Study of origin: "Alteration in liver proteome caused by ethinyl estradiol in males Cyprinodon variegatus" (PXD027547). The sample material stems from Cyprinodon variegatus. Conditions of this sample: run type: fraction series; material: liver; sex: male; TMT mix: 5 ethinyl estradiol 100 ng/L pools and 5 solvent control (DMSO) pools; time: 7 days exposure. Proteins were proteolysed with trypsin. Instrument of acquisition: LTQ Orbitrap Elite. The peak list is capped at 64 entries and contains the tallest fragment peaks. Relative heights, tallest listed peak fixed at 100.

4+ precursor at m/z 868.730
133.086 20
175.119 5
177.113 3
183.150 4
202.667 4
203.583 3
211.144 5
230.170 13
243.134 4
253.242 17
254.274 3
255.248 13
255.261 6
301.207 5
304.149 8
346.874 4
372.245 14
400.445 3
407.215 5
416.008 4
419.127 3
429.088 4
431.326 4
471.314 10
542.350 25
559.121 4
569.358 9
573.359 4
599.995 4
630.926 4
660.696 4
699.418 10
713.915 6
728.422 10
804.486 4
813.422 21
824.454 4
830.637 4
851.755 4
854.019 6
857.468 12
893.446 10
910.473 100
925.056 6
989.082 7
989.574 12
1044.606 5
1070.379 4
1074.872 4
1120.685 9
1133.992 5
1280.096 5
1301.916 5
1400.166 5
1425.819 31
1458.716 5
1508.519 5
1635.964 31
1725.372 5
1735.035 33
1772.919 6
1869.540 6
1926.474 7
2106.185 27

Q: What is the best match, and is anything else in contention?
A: (+229.16)-AAVAWEPNK(+229.16)PLVIEEIEVDPPQANEVR
Conf.: high
Alternatives: none found

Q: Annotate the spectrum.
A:
* 175.119 = y1
* 183.150 = int(PL-CO)
* 211.144 = int(PL)
* 230.170 = whole tag
* 243.134 = int(IE)
* 301.207 = b1
* 372.245 = b2
* 407.215 = y7(2+)
* 471.314 = b3
* 542.350 = b4
* 569.358 = int(PNK(+229.16))
* 728.422 = b5
* 813.422 = y7
* 857.468 = b6
* 893.446 = y8-NH3
* 910.473 = y8
* 989.082 = b14(2+)
* 1044.606 = b15-H2O(2+)
* 1425.819 = b9
* 1635.964 = b11
* 1735.035 = b12
* 2106.185 = b15